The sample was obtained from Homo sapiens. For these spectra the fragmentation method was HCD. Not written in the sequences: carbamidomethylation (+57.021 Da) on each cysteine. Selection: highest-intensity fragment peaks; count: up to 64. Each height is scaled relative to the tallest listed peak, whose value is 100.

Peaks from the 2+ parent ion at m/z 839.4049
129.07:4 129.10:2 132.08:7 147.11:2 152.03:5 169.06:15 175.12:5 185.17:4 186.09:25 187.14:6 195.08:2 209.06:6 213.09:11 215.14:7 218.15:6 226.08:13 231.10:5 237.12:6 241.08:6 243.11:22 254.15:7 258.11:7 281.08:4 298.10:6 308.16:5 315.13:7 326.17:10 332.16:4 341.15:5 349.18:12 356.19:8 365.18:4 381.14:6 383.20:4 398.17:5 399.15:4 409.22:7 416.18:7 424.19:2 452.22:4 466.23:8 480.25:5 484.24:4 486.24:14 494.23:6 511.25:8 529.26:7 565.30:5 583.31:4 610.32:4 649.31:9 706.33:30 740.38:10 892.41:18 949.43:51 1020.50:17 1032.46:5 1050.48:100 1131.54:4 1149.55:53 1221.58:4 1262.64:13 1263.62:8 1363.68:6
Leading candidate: GQETLVTGWGYHSSR 0.99
Formula: C73H108N22O24
Calculated monoisotopic mass: 1676.7907 Da
Precursor mass error: +2.7 ppm
Explained intensity: 67%
Backbone bonds with an ion: 12 of 14
From protein: Vitamin K-dependent protein C (PROC, P04070)
Order not shown by the fragments: G1-Q2
Peaks accounted for:
129.07 4 unknown
129.10 2 unknown
132.08 7 unknown
147.11 2 unknown
152.03 5 unknown
169.06 15 b2-NH3
175.12 5 y1
185.17 4 unknown
186.09 25 b2
187.14 6 int(TL-CO)
195.08 2 unknown
209.06 6 unknown
213.09 11 int(ET-H2O)
215.14 7 int(TL)
218.15 6 unknown
226.08 13 unknown
231.10 5 int(ET)
237.12 6 unknown
241.08 6 unknown
243.11 22 unknown
254.15 7 unknown
258.11 7 int(QE)
281.08 4 unknown
298.10 6 b3-NH3
308.16 5 unknown
315.13 7 b3
326.17 10 unknown
332.16 4 y3-NH3
341.15 5 unknown
349.18 12 y3
356.19 8 unknown
365.18 4 unknown
381.14 6 unknown
383.20 4 unknown
398.17 5 b4-H2O
399.15 4 b4-NH3
409.22 7 unknown
416.18 7 b4
424.19 2 unknown
452.22 4 unknown
466.23 8 unknown
480.25 5 unknown
484.24 4 unknown
486.24 14 y4
494.23 6 unknown
511.25 8 b5-H2O
529.26 7 b5
565.30 5 unknown
583.31 4 unknown
610.32 4 b6-H2O
649.31 9 y5
706.33 30 y6
740.38 10 unknown
892.41 18 y7
949.43 51 y8
1020.50 17 unknown
1032.46 5 y9-H2O
1050.48 100 y9
1131.54 4 y10-H2O
1149.55 53 y10
1221.58 4 unknown
1262.64 13 y11
1263.62 8 unknown
1363.68 6 y12